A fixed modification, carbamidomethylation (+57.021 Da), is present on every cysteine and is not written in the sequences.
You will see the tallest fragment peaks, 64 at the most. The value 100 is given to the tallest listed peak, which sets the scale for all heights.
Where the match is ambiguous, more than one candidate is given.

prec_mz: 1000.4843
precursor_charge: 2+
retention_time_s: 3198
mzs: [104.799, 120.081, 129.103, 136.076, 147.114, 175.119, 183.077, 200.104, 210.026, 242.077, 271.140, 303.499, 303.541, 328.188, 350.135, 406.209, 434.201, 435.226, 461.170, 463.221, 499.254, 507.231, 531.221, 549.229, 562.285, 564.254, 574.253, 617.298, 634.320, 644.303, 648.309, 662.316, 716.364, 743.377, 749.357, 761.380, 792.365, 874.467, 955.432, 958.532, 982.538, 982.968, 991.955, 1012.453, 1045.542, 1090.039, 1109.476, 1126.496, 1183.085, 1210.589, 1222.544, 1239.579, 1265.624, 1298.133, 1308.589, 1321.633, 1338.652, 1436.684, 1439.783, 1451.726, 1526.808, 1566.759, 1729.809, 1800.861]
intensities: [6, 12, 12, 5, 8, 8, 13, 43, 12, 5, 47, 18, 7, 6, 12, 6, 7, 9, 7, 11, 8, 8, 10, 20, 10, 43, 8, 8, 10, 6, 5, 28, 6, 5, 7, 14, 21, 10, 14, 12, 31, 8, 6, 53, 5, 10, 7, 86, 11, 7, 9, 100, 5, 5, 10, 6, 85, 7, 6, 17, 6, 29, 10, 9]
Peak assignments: 175.12 -> y1 +R, 507.23 -> y5, 564.25 -> y6 +G, 792.37 -> y8 +EV, 955.43 -> y9 +Y, 1012.45 -> y10 +G, 1126.50 -> y11 +N, 1239.58 -> y12 +L, 1338.65 -> y13 +V, 1451.73 -> y14 +I, 1566.76 -> y15 +D, 1729.81 -> y16 +Y, 1800.86 -> y17 +A, 200.10 -> b2 +AQ, 271.14 -> b3 +A, 434.20 -> b4 +Y, 549.23 -> b5 +D, 662.32 -> b6 +I, 761.38 -> b7 +V, 874.47 -> b8 +L, 1045.54 -> b10 +NG, 1109.48 -> y11-NH3, 1222.54 -> y12-NH3, 1321.63 -> y13-NH3, 183.08 -> b2-NH3, 531.22 -> b5-H2O, 644.30 -> b6-H2O, 743.38 -> b7-H2O, 406.21 -> a4, 634.32 -> a6, 991.96 -> precursor-NH3 2+, 328.19 -> int DIV, 350.14 -> int AYD, 463.22 -> int AYDI, 136.08 -> imm(Y)
ID: AQAYDIVLNGYEVGGGSMR
Confidence: very high, 99%
Competing matches: none close
Modified residues: none | Molecular formula: C86H134N24O29S | Bonds covered: 13 of 18 | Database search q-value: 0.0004 | Neutral mass: 1998.954 Da

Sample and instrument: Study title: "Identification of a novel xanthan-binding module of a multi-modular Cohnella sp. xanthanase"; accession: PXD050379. The biological material was derived from Cohnella sp. The peptides come from proteins digested with trypsin. Measured on Q Exactive HF (HCD).